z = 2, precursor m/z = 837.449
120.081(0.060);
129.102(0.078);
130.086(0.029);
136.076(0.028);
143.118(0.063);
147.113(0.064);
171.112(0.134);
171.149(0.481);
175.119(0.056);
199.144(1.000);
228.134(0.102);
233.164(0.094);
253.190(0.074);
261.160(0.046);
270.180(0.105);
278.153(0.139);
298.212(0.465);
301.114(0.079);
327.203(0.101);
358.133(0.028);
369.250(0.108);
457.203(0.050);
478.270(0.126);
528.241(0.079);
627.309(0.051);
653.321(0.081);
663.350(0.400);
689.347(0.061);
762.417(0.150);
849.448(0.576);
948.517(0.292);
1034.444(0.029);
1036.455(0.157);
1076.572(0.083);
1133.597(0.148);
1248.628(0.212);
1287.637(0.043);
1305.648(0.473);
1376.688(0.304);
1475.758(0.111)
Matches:
1. VVVAGDGQVSVGQTVMK 99%
Modified residues: none
Theoretical neutral mass: 1672.8818 Da
Matched intensity: 88%
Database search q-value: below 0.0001
Protein: ATP-dependent protease subunit HslV (hslV, A1B5T1)
Protein's organism: Paracoccus denitrificans
Residues the ladder does not order: G12-Q13, T14-V15
Ion assignments: y1-H2O (129.102) | y1-NH3 (130.086) | int. VA-CO (143.118) | y1 (147.113) | int. VA (171.112) | a2 (171.149) | b2 (199.144) | int. QV (228.134) | int. VVA (270.180) | y2 (278.153) | b3 (298.212) | int. DGQ (301.114) | int. VVAG (327.203) | int. GDGQ (358.133) | b4 (369.250) | y4 (478.270) | y13^2+ (653.321) | y6 (663.350) | y7 (762.417) | y8 (849.448) | y9 (948.517) | y10 (1076.572) | y11 (1133.597) | y12 (1248.628) | y13-H2O (1287.637) | y13 (1305.648) | y14 (1376.688) | y15 (1475.758)

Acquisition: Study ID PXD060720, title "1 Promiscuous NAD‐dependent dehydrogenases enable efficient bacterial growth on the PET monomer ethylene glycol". Sampled organism(s): Paracoccus denitrificans SD1. The sample: material: cells. Proteolysis: trypsin. Data were collected with HCD fragmentation on Orbitrap Exploris 480.